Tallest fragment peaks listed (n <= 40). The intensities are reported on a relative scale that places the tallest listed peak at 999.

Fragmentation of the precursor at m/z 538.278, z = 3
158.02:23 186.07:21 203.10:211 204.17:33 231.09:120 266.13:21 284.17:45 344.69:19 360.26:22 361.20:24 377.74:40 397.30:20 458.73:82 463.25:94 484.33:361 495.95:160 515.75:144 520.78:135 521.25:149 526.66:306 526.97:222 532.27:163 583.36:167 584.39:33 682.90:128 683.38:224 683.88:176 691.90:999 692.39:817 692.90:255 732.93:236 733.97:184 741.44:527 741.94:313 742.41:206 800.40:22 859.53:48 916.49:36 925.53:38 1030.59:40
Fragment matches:
y2+	284.17
y3+	397.30
y4+	484.33
y5+	583.36
y7++	377.74
y9+	925.53
y9++	463.25
y10++	521.25
y13++	691.90
y14++	741.44
b2+	231.09
b8+	859.53
b9+	916.49
b9++	458.73
b10+	1030.59
b10++	515.75
y2-H2O+	266.13
y13-H2O++	682.90
a2+	203.10
precursor-H2O+++	532.27
y5+ isotope	584.39
Sequence: MVSRVDGNGNVSIHK (confidence 99%)
Chemical formula: C66H113N23O22S
Monoisotopic mass: 1611.8151 Da
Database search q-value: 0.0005

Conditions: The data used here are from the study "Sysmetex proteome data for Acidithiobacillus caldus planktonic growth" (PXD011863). The sample is from Acidithiobacillus caldus. Sample conditions: material: planktonic cells. Digestion of the proteins employed trypsin. Spectra were acquired on LTQ Orbitrap Elite. MS2 resolution: low (0.5 m/z tolerance).